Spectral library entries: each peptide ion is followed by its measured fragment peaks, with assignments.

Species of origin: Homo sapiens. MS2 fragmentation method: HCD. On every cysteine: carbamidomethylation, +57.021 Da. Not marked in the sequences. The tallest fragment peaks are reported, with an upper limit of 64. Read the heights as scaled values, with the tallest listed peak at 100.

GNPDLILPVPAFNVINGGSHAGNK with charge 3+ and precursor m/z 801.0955
120.0814 / 4% [Imm-F], 141.1028 / 3% [int. PA-CO], 169.0979 / 8% [int. PA]
169.1342 / 15% [int. PV-CO], 172.0723 / 8% [b2], 185.0928 / 3% [int. PD-CO]
197.1293 / 12% [int. PV], 199.1812 / 5% [int. LI-CO], 211.1449 / 9% [int. LP]
213.0878 / 35% [int. PD], 227.1762 / 9% [int. LI], 230.1142 / 4%
265.0829 / 5%, 298.1776 / 3%, 310.2130 / 5% [int. LPV]
316.1669 / 8% [int. PAF], 318.1784 / 7% [y3], 324.2289 / 5% [int. ILP]
326.1722 / 44% [int. PDL], 342.2054 / 4% [int. DLI], 367.1263 / 10% [b4-NH3]
384.1527 / 7% [b4], 389.2159 / 7% [y4], 393.2512 / 6%
411.2619 / 13%, 430.2101 / 11% [int. PAFN], 439.2569 / 24% [int. PDLI]
452.2159 / 9%, 469.2410 / 4% [a5], 480.2110 / 28% [b5-NH3]
497.2374 / 17% [b5], 501.2852 / 4%, 524.3466 / 9%
526.2758 / 4% [y5], 529.2791 / 13% [int. PAFNV], 552.3414 / 13% [int. PDLIL]
565.3005 / 6%, 593.2956 / 16% [b6-NH3], 610.3215 / 17% [b6]
626.3326 / 3% [int. PVPAFN], 642.3632 / 4% [int. PAFNVI], 657.8341 / 5% [y13++]
670.3289 / 4% [y7], 706.3806 / 8% [b7-NH3], 723.4066 / 7% [b7]
725.4030 / 4%, 727.3510 / 13% [y8], 732.8743 / 5% [y15-H2O++]
733.3679 / 16% [y15-NH3++], 741.8790 / 100% [y15++], 748.4630 / 4%
791.4140 / 5% [y16++], 824.3671 / 3% [y9-NH3], 831.4288 / 6% [y17-NH3++]
839.9400 / 40% [y17++], 841.3939 / 24% [y9], 887.9710 / 4% [y18-NH3++]
896.4827 / 29% [y18++], 953.5281 / 4%, 954.4792 / 25% [y10]
1053.5479 / 6% [y11], 1167.5911 / 9% [y12], 1314.6602 / 4% [y13]
1482.7522 / 19% [y15]
P(correct): 99%

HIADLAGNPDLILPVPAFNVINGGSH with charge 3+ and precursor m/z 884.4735
110.0720 / 4% [Imm-H], 141.1026 / 4% [int. PA-CO], 156.0773 / 7% [y1]
169.0977 / 8% [int. PA], 169.1341 / 20% [int. PV-CO], 197.1292 / 11% [int. PV]
211.1448 / 6% [int. LP], 213.0876 / 44% [int. PD], 251.1515 / 5% [b2]
298.1784 / 4%, 310.2126 / 5% [int. LPV], 316.1665 / 6% [int. PAF]
326.1721 / 18% [int. PDL], 357.1516 / 6% [y4], 384.1514 / 4% [int. GNPD]
396.7050 / 6% [b8++], 430.2096 / 6% [int. PAFN], 437.2139 / 5% [b4]
439.2570 / 4% [int. PDLI], 471.1959 / 17% [y5], 472.1898 / 4%
494.2318 / 18% [b10-NH3++], 501.2834 / 3%, 502.7456 / 29% [b10++]
529.2792 / 15% [int. PAFNV], 545.2907 / 6%, 550.2996 / 12% [b5]
550.7753 / 9% [b11-NH3++], 556.7798 / 57% [y11++], 559.2870 / 39% [b11++]
584.2809 / 20% [y6], 607.3196 / 4% [b12-NH3++], 615.8289 / 17% [b12++]
621.3362 / 17% [b6], 642.3628 / 6% [int. PAFNVI], 654.8403 / 6% [y13++]
672.3734 / 4% [b13++], 678.3591 / 12% [b7], 683.3497 / 8% [y7]
711.3832 / 9% [y14++], 725.4001 / 4%, 775.3788 / 5% [b8-NH3]
792.4026 / 78% [b8], 797.3937 / 11% [y8], 838.4816 / 5%
944.4615 / 13% [y9], 1004.4825 / 73% [b10], 1015.4976 / 5% [y10]
1089.5847 / 4%, 1094.5454 / 4% [y11-H2O], 1095.5306 / 9% [y11-NH3]
1112.5522 / 86% [y11], 1117.5677 / 79% [b11], 1153.6127 / 4%
1211.6239 / 6% [y12], 1213.6349 / 5% [b12-NH3], 1230.6528 / 49% [b12]
1290.6738 / 4% [y13-H2O], 1291.6494 / 11% [y13-NH3], 1308.6749 / 100% [y13]
1343.7374 / 30% [b13], 1421.7555 / 9% [y14], 1539.8533 / 4% [b15]
1540.8580 / 5% [b15 isotope]
P(correct): 99%

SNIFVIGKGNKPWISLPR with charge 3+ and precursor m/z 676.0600
110.0718 / 4%, 120.0814 / 32% [Imm-F], 129.1026 / 32%
136.0761 / 6%, 147.1129 / 5%, 157.0607 / 7%
157.1339 / 6%, 159.0921 / 5% [Imm-W], 175.1195 / 12% [y1]
183.1496 / 5%, 185.0559 / 6% [b2-NH3], 185.1291 / 16%
186.1238 / 7% [int. GK], 197.1291 / 6%, 200.1397 / 4%
202.0647 / 4%, 202.0828 / 100% [b2], 215.1400 / 5%
233.1648 / 4% [int. IF-CO], 244.1655 / 11%, 247.1444 / 11% [int. FV]
255.1479 / 6% [y2-NH3], 256.1450 / 5% [int. PW-CO], 261.1597 / 13% [int. IF]
270.1454 / 4%, 272.1728 / 17% [y2], 284.1391 / 5% [int. PW]
287.1713 / 6% [a3], 315.1664 / 42% [b3], 327.7202 / 6%
357.1820 / 5%, 434.7582 / 6% [y7++], 462.2368 / 14% [b4]
472.2899 / 27% [y4], 485.2843 / 12%, 529.2859 / 5%
544.2899 / 4%, 561.3073 / 10% [b5], 571.6710 / 5%
584.3394 / 11% [y10++], 585.3705 / 23% [y5], 598.3677 / 6%
609.0353 / 11% [y16+++], 654.4349 / 32%, 655.4291 / 5%
710.3264 / 6%, 733.4366 / 44% [y13++], 771.4547 / 17% [y6]
782.9689 / 26% [y14++], 783.4677 / 31% [y14++ isotope], 827.4942 / 10%
847.4792 / 5%, 848.9079 / 5%, 856.5046 / 41% [y15++]
857.0073 / 49% [y15++ isotope], 868.5055 / 83% [y7], 913.0581 / 5% [y16++]
913.5534 / 10% [y16++ isotope], 996.6041 / 5% [y8], 1069.6362 / 5%
1167.6736 / 15% [y10], 1168.6599 / 10%, 1352.7800 / 12% [y12]
1883.4131 / 6%
P(correct): 99%

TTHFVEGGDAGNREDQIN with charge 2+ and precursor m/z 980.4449
110.0718 / 47% [Imm-H], 129.1025 / 5%, 133.0614 / 6% [y1]
257.1401 / 11% [int. HF-CO], 261.1235 / 8%, 278.1249 / 5%
285.1353 / 28% [int. HF], 296.1365 / 15%, 302.7293 / 7%
310.1764 / 9%, 322.1510 / 27% [b3-H2O], 340.1619 / 100% [b3]
384.2039 / 9% [int. HFV], 414.1805 / 5%, 459.2356 / 28% [a4]
487.2305 / 83% [b4], 513.2473 / 9% [int. HFVE], 558.3043 / 9% [a5]
570.2928 / 14%, 586.2994 / 43% [b5], 715.3423 / 33% [b6]
756.8256 / 14%, 772.3621 / 11% [b7], 793.8477 / 5% [b15++]
794.3464 / 9% [b15++ isotope], 811.3795 / 17% [b8-H2O], 813.3718 / 14%
843.8809 / 5%, 857.8764 / 48% [b16++], 861.4680 / 45%
862.9267 / 10%, 870.8842 / 22% [y16-NH3++], 879.3967 / 68% [y16++]
900.9180 / 11%, 912.3590 / 22%, 914.4164 / 33% [b17++]
935.4147 / 87%, 942.3671 / 58%, 944.4165 / 9% [b9]
945.4354 / 16% [y8], 960.3751 / 12%, 962.4880 / 25%
962.9293 / 11%, 963.4839 / 38%, 971.4415 / 19% [parent-H2O++]
971.9355 / 58% [parent-NH3++], 999.4545 / 10% [y9-NH3], 1016.4753 / 37% [y9]
1026.4564 / 24%, 1086.4884 / 19%, 1131.5023 / 8% [y10]
1188.5258 / 19% [y11], 1215.5253 / 8%, 1228.5166 / 13% [y12-NH3]
1228.6301 / 13%, 1245.5464 / 64% [y12], 1247.5347 / 9%
1357.5636 / 23% [y13-NH3], 1374.5920 / 74% [y13], 1456.6316 / 18% [y14-NH3]
1473.6582 / 61% [y14], 1586.6819 / 10% [b15], 1603.7034 / 22% [y15-NH3]
1620.7271 / 54% [y15]
P(correct): 99%